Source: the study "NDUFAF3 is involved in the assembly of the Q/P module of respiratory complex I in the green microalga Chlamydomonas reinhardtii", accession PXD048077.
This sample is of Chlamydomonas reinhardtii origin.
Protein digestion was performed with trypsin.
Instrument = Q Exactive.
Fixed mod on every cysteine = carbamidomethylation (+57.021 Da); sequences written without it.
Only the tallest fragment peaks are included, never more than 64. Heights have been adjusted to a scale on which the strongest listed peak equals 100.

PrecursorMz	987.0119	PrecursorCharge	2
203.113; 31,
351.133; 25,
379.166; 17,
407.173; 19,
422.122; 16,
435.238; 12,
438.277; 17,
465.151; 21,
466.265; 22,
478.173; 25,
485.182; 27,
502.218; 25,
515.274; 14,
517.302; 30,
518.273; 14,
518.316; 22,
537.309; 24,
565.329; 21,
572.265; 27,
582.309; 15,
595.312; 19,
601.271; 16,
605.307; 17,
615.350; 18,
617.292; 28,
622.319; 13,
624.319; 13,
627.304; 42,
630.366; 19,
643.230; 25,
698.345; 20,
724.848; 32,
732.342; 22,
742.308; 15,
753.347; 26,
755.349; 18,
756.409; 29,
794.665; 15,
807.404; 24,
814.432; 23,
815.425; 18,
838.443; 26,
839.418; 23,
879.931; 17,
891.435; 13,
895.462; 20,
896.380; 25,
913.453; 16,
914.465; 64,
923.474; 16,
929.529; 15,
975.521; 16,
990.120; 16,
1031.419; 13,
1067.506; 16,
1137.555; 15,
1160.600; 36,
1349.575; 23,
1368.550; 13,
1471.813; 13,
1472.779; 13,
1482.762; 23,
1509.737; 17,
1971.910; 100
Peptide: ACGVNVLVDNAETLLGATR
Estimated confidence: 90%
Alternatives: n/a
Mods: only the fixed ones; Theoretical neutral mass: 1972.0048 Da; Precursor error: +2.3 ppm; Share of listed intensity explained: 10%; Bonds covered: 5 of 18; Source protein: proline dehydrogenase (CHLRE_16g648350v5, A0A2K3CSN7); Location: 252-270; Organism: Chlamydomonas reinhardtii; Measured neutral mass: 1972.009 Da; Stretches of unproven order: A1-N5, L7-V8, D9-N10, A11-L14, L15-R19
Annotated peaks:
203.113; 31 = ?,
351.133; 25 = ?,
379.166; 17 = ?,
407.173; 19 = ?,
422.122; 16 = ?,
435.238; 12 = ?,
438.277; 17 = ?,
465.151; 21 = ?,
466.265; 22 = y9^2,
478.173; 25 = ?,
485.182; 27 = b5-NH3,
502.218; 25 = ?,
515.274; 14 = ?,
517.302; 30 = y5,
518.273; 14 = ?,
518.316; 22 = ?,
537.309; 24 = ?,
565.329; 21 = ?,
572.265; 27 = ?,
582.309; 15 = ?,
595.312; 19 = ?,
601.271; 16 = b6,
605.307; 17 = ?,
615.350; 18 = ?,
617.292; 28 = ?,
622.319; 13 = ?,
624.319; 13 = ?,
627.304; 42 = ?,
630.366; 19 = ?,
643.230; 25 = ?,
698.345; 20 = ?,
724.848; 32 = ?,
732.342; 22 = ?,
742.308; 15 = ?,
753.347; 26 = ?,
755.349; 18 = ?,
756.409; 29 = ?,
794.665; 15 = ?,
807.404; 24 = ?,
814.432; 23 = ?,
815.425; 18 = ?,
838.443; 26 = ?,
839.418; 23 = ?,
879.931; 17 = ?,
891.435; 13 = ?,
895.462; 20 = ?,
896.380; 25 = ?,
913.453; 16 = ?,
914.465; 64 = ?,
923.474; 16 = ?,
929.529; 15 = ?,
975.521; 16 = ?,
990.120; 16 = ?,
1031.419; 13 = ?,
1067.506; 16 = ?,
1137.555; 15 = ?,
1160.600; 36 = y11,
1349.575; 23 = ?,
1368.550; 13 = ?,
1471.813; 13 = y14,
1472.779; 13 = ?,
1482.762; 23 = ?,
1509.737; 17 = ?,
1971.910; 100 = ?